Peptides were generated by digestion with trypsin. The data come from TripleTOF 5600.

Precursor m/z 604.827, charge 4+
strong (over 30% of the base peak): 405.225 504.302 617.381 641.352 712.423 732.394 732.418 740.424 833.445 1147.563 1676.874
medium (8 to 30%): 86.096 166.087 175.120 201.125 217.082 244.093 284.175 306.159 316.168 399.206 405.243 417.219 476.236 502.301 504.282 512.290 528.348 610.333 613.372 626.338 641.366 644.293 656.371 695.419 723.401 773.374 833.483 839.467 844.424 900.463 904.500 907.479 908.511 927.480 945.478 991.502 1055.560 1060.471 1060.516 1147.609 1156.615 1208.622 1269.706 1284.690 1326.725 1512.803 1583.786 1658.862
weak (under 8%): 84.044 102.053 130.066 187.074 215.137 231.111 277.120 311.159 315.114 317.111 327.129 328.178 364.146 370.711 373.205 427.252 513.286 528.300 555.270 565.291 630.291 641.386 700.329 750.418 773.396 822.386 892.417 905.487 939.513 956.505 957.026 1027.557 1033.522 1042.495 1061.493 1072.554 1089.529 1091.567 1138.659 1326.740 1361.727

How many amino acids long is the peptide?
22 residues in total.

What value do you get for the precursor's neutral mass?
It is 2415.279 Da, since (m/z − 1.00728) × 4 gives that value.

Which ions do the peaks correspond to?
175.12 = y1, 306.16 = y2, 405.23 = y3, 504.30 = y4, 617.38 = y5, 732.42 = y6, 833.45 = y7, 904.50 = y8, 1033.52 = y9, 1147.56 = y11, 1361.73 = y13, 1676.87 = y16, 513.29 = b4, 641.35 = b5, 740.42 = b6, 370.71 = b6^2, 908.51 = b8, 1055.56 = b9, 528.30 = b9^2, 1156.62 = b10, 1269.71 = b11, 1326.73 = b12, 1512.80 = b14, 900.46 = b17^2, 1072.55 = y10-H2O, 565.29 = y11-H2O^2, 1658.86 = y16-H2O, 723.40 = b6-NH3, 712.42 = a6, 215.14 = TL internal, 217.08 = TD internal, 244.09 = GGE internal, 316.17 = PAF internal, 427.25 = DIVV internal, 84.04 = Imm-E-H2O, 86.10 = Imm-L/I, 102.05 = Imm-E

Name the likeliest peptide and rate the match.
{"LRGWQVPAFTLGGEATDIVVMR": "very high, 99%"}

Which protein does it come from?
Glutamate decarboxylase alpha (gadA, P58228), residues 401 to 422 (shared; other genes: 1).

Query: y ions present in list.
y1, y2, y3, y4, y5, y6, y7, y8, y9, y11, y13 and y16.

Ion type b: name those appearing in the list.
b4, b5, b6, b8, b9, b10, b11, b12, b14 and b17.

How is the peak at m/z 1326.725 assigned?
The signal at m/z 1326.725 is annotated b12: the first 12 residues (LRGWQVPAFTLG), charge 1+.